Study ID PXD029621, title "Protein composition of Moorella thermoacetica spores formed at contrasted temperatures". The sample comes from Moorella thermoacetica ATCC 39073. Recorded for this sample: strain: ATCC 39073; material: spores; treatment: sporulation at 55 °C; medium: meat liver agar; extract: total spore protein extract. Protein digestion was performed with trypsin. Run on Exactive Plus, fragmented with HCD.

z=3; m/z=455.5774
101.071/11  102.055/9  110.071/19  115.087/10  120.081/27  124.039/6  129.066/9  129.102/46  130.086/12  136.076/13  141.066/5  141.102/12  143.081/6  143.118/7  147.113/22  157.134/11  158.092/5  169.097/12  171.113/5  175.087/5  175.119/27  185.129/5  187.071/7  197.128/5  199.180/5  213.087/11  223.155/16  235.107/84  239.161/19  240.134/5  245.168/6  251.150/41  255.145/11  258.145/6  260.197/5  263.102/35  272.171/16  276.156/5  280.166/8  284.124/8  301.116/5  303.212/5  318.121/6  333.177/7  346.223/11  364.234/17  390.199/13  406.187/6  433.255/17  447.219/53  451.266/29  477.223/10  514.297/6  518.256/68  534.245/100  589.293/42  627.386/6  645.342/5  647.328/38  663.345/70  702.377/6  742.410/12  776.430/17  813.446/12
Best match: HLISPDLAAGGGEK
Match confidence: confident, 99%
Elemental formula: C59H97N17O20
Share of listed intensity explained: 53%
Bonds covered: 11 of 13
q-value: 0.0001
Taxon: Moorella thermoacetica
Peak assignments: 101.071 internal-AG-CO, 102.055 immonium E, 110.071 immonium H, 115.087 internal-AA-CO, 129.066 internal-AG, 129.102 y1-H2O, 130.086 y1-NH3, 143.081 internal-AA, 147.113 y1, 157.134 internal-LA-CO, 185.129 internal-LA, 187.071 internal-GE, 213.087 internal-PD, 223.155 a2, 251.150 b2, 258.145 y2-H2O, 276.156 y2, 301.116 internal-GGGE, 333.177 y3, 346.223 b3-H2O, 364.234 b3, 390.199 y4, 433.255 b4-H2O, 447.219 y5, 451.266 b4, 518.256 y6, 589.293 y7, 663.345 b6, 702.377 y8, 776.430 b7